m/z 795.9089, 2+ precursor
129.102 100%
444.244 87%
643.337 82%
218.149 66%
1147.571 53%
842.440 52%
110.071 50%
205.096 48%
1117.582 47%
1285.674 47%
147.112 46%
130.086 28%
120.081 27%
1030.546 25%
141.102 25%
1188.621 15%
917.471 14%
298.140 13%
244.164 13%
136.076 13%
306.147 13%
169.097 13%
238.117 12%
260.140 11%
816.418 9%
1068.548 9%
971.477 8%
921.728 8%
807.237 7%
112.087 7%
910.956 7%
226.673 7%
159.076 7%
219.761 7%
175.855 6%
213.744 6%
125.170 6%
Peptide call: FGTPASLTTRDPEAK
Probability correct: 99%
Mods: none
Molecular formula: C69H111N19O24
Monoisotopic mass: 1589.8049 Da
Precursor mass error: -1.1 ppm
Protein's organism: Homo sapiens
Neutral mass: 1589.803 Da
Residues the ladder does not order: F1-G2, T9-D11, P12-E13
Assignments: [(129.102, "y1-18"), (444.244, "y4"), (643.337, "y12^2+"), (218.149, "y2"), (1147.571, "b11"), (205.096, "b2"), (1117.582, "y10"), (1285.674, "y12"), (147.112, "y1"), (130.086, "y1-17"), (120.081, "imm. F"), (1030.546, "y9"), (141.102, "internal-PA-28"), (1188.621, "y11"), (917.471, "y8"), (298.140, "internal-PEA"), (306.147, "b3"), (169.097, "internal-PA"), (816.418, "y7"), (112.087, "imm. R-17"), (159.076, "internal-GT")]

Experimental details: organism=Homo sapiens. The sample: clinical group: rheumatoid arthritis; material: CD4+ T cells; method: LC-MS/MS Q Exactive. The protein sample was treated with trypsin for digestion. The spectra were recorded with HCD fragmentation.